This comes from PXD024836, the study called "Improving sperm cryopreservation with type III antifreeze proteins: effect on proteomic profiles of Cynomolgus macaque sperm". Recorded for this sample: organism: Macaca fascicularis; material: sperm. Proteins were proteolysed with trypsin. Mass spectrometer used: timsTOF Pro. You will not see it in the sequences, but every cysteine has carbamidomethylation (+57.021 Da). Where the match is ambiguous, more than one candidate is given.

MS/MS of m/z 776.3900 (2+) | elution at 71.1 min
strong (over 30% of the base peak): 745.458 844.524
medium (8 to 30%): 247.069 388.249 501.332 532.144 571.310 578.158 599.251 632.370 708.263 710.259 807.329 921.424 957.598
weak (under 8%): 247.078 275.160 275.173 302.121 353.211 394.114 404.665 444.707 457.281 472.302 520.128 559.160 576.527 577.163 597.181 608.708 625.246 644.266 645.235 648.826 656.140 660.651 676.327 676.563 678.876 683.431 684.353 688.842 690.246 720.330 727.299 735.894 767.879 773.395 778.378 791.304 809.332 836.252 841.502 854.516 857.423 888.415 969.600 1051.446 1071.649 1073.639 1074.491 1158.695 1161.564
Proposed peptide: MDM(ox)SNIVLMLIQK (favoured); M(ox)DMSNIVLMLIQK (outside chance)
Measured neutral mass: 1550.765 Da
Assigned peaks for the first candidate: b2 (247.078) | y2 (275.173) | y3 (388.249) | b3 (394.114) | internal IVLM (457.281) | y4 (501.332) | b5-H2O (577.163) | b5-NH3 (578.158) | y5 (632.370) | b6-CH4SO (644.266) | b6-H2O (690.246) | b6 (708.263) | y6 (745.458) | parent-NH3(2+) (767.879) | b7 (807.329) | y7 (844.524) | y8 (957.598) | b9 (1051.446) | y9 (1071.649) | y10 (1158.695)